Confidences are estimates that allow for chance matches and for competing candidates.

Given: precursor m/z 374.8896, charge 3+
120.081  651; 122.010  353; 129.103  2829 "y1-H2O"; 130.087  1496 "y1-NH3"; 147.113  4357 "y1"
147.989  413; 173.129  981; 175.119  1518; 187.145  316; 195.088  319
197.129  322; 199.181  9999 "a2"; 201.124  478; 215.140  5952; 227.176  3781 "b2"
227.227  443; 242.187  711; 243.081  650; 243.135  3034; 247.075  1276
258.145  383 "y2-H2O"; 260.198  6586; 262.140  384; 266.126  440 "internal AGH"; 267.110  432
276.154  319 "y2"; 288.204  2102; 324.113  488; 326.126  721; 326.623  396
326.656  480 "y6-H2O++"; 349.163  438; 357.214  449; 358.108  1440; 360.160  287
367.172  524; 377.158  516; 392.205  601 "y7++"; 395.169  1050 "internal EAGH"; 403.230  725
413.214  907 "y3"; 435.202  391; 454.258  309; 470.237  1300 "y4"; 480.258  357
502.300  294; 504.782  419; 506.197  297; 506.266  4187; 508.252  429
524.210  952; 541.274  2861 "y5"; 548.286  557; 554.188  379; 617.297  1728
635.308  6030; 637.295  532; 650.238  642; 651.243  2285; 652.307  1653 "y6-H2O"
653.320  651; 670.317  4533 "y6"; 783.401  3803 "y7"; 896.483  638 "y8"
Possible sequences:
  ILLLEAGHEK (99%)
Modifications: none; Chemical formula: C51H87N13O15; Theoretical neutral mass: 1121.6445 Da; Error: +2.2 ppm; Bond coverage: 8 of 9; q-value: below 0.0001; Organism: Danio rerio; Neutral mass: 1121.647 Da; Order not shown by the fragments: none

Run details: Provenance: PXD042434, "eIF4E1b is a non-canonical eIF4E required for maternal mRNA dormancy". Biological source: Danio rerio. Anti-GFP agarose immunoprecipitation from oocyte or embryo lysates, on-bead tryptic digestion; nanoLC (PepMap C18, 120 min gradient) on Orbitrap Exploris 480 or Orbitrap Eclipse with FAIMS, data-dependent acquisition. Protease for the digest: trypsin. The fragmentation method was HCD.